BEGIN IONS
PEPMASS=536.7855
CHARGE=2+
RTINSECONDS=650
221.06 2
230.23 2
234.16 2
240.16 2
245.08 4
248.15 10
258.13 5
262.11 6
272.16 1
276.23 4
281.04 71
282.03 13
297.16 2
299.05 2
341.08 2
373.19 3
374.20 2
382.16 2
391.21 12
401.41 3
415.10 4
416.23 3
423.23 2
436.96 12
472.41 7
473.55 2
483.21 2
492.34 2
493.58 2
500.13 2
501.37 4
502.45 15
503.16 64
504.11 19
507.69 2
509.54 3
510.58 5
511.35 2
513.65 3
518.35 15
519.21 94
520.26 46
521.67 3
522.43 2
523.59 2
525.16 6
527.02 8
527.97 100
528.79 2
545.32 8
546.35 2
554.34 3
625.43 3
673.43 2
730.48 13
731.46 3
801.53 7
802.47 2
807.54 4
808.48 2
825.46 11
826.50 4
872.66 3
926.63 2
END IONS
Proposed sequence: EAAAGKPAETK (confidence 99%)
Mods: none | Elemental formula: C45H77N13O17 | Measured neutral mass: 1071.556 Da | Order not shown by the fragments: A8-E9, T10-K11
Labelled peaks: {"y(2)": 248.15, "y(5)": 545.32, "y(6)": 673.43, "y(7)": 730.48, "y(8)": 801.53, "y(8)²⁺": 401.41, "y(9)": 872.66, "y(9)²⁺": 436.96, "y(10)²⁺": 472.41, "b(7)": 625.43, "b(9)": 825.46, "b(9)-H2O": 807.54, "parent-H2O²⁺": 527.97, "y(5)+i": 546.35, "y(7)+i": 731.46, "y(8)+i": 802.47, "b(9)+i": 826.50}

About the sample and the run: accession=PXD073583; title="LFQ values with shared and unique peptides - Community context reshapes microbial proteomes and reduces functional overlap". Proteolytic enzyme: trypsin. These are CID spectra. Low-resolution MS/MS; allow 0.5 m/z on fragment masses.